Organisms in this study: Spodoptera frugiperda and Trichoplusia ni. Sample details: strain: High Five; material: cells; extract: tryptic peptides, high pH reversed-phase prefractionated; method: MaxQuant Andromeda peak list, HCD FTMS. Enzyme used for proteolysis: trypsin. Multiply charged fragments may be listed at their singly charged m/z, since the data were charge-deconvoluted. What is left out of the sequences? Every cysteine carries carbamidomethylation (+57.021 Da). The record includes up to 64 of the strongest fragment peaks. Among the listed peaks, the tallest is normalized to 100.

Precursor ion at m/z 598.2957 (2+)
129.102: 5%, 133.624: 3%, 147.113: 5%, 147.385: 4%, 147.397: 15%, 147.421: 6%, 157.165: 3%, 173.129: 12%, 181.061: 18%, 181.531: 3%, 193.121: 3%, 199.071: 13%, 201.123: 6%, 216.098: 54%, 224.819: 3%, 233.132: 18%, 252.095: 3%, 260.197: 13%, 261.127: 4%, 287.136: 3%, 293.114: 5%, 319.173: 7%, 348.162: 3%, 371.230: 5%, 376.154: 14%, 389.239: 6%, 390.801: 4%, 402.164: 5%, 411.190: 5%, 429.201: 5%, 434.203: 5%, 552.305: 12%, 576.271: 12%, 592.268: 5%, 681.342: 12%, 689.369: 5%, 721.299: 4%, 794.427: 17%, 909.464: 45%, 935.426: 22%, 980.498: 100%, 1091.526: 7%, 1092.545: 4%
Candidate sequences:
1) SQADIEYELK | 99%
Modified residues: none
Molecular formula: C52H82N12O20
Monoisotopic mass: 1194.5768 Da
Cleavages seen: 8 of 9
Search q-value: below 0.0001
Source protein: Tetratricopeptide repeat protein 14 homolog isoform X1 (LOC113501474, A0A7E5WCR3)
Organism: Trichoplusia ni
Residues the ladder does not order: S1-Q2
Peak labels: [(129.10, "y1-H2O+"), (147.11, "y1+"), (199.07, "b2-NH3+"), (216.10, "b2+"), (260.20, "y2+"), (287.14, "b3+"), (293.11, "int(EY)"), (371.23, "y3-H2O+"), (389.24, "y3+"), (402.16, "b4+"), (429.20, "int(ADIE)"), (552.31, "y4+"), (681.34, "y5+"), (794.43, "y6+"), (909.46, "y7+"), (980.50, "y8+"), (1091.53, "y9-NH3+")]